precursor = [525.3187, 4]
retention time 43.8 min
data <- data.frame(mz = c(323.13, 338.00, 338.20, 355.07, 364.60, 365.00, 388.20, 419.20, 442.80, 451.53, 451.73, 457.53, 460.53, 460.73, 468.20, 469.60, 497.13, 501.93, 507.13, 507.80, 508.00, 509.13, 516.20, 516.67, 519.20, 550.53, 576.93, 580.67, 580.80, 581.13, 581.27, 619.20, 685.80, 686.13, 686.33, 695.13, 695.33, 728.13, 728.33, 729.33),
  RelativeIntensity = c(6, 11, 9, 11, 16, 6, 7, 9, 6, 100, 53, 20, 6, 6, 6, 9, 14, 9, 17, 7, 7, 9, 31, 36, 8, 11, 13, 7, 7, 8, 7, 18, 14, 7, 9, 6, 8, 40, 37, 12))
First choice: [TMTpro]-YIQQTK[TMTpro]PLTLER - good
PTMs: a TMTpro tag on the N-terminus and a TMTpro tag on K6
Molecular formula: C83[13C]14H162N20[15N]4O26
Intensity explained: 16%
Bonds covered: 5 of 11
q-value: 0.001
From protein: Cleavage and polyadenylation specificity factor subunit 5 (NUDT21, O43809)
Measured neutral mass: 2097.246 Da
Order not fixed by the main ion series: Q4-T5, P7-R12
Labelled peaks: 728.13 y6, 364.60 y6^2+, 685.80 b6^2+, 581.13 b2, 695.33 y9^2+, 580.67 y7^2+, 468.20 b1

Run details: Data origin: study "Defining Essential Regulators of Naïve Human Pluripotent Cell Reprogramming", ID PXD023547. Sample species: Homo sapiens. The sample: material: pluripotent stem cell chromatin; extract: anti-PCGF3+5 chromatin immunoprecipitation (RIME). Cleavage enzyme: trypsin. Spectra were recorded on Orbitrap Fusion Lumos using CID fragmentation. Fragment m/z values are accurate only to about 0.5.